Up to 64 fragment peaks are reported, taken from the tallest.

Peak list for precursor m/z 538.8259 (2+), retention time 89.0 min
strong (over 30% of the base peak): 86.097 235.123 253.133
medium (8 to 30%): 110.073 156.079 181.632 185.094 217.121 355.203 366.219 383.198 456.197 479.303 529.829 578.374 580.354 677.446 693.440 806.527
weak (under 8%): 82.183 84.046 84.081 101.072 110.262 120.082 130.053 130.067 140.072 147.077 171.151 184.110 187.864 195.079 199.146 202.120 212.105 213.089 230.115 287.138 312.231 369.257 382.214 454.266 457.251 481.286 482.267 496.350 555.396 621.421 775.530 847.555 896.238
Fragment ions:
- y1, 156.079
- y2, 253.133
- y3, 366.219
- y4, 479.303
- y5, 578.374
- y6, 677.446
- y8, 847.555
- b2, 230.115
- b3, 287.138
- y2-H2O, 235.123
- b2-H2O, 212.105
- b2-NH3, 213.089
- b4-H2O, 382.214
- b4-NH3, 383.198
- b5-H2O, 481.286
- b5-NH3, 482.267
- b6-H2O, 580.354
- b7-H2O, 693.440
- b8-H2O, 806.527
- a1, 101.072
- a2, 202.120
- p-H2O^2, 529.829
- internal VV-CO, 171.151
- internal VV, 199.146
- internal LVV, 312.231
- internal GLVV, 369.257
- immonium Q-NH3, 84.046
- immonium L/I, 86.097
- immonium H, 110.073
Possible peptides:
1. QTGLVVLLPH - 0.99
Mass error: -1.6 ppm; Explained intensity: 75%; Bonds covered: 8 of 9; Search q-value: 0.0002; Precursor neutral mass: 1075.637 Da; Specificity: one end was not made by the enzyme; Stretches of unproven order: Q1-T2

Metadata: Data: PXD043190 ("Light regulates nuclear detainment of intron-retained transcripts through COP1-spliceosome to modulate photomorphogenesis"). Biological source: Arabidopsis thaliana. Sample conditions: genotype: DCS2 overexpression (YFP tag); treatment: immunoprecipitation bait DCS2 (YFP tag). Peptides were produced with trypsin as the protease. How were the spectra acquired? On Orbitrap Fusion, using HCD.